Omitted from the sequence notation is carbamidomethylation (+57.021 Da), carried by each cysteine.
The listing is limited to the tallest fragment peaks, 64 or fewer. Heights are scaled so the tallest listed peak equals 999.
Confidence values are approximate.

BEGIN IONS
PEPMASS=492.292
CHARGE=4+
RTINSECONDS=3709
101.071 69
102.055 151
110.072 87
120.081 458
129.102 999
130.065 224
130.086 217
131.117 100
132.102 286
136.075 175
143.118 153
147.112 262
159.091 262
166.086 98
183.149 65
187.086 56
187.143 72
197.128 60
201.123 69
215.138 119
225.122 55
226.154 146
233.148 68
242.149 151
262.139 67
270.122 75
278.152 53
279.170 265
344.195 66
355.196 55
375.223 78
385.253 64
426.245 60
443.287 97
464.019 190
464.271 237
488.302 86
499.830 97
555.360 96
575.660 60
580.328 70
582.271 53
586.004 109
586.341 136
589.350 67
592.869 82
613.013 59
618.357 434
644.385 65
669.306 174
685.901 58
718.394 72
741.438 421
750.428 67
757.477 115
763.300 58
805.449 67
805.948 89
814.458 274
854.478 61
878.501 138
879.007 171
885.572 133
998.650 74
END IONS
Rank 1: IPKEQWWLKLRPLMK
ID confidence: 99%
Chemical formula: C95H152N24O19S
Calculated mass: 1965.1386 Da
Backbone bonds with an ion: 11 of 14
Protein match: ATP-dependent 6-phosphofructokinase, platelet type (PFKP, Q01813)
Taxon: Homo sapiens
Precursor neutral mass: 1965.139 Da
What each peak is: {"imm Q": 101.07, "imm E": 102.06, "y1-H2O+": 129.10, "y1-NH3+": 130.09, "y1+": 147.11, "imm W": 159.09, "a2+": 183.15, "y2+": 278.15, "internal PKE": 355.20, "y7++": 443.29, "y14++++": 464.02, "y14++++ M+1": 464.27, "y8++": 499.83, "y13+++": 586.00, "y13+++ M+1": 586.34, "y9++": 592.87, "y14+++": 618.36, "y5+": 644.39, "y10++": 685.90, "y6+": 757.48, "y12-H2O++": 805.45, "y12-NH3++": 805.95, "y12++": 814.46, "y13++": 878.50, "y13++ M+1": 879.01, "y7+": 885.57, "y8+": 998.65}

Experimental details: The sample derives from Homo sapiens. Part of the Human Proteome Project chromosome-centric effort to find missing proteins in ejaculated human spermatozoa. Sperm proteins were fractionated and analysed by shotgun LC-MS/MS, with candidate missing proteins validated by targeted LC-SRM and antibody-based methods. Recorded for this sample: material: ejaculated spermatozoa. The digest was prepared with trypsin. Ions fragmented via HCD.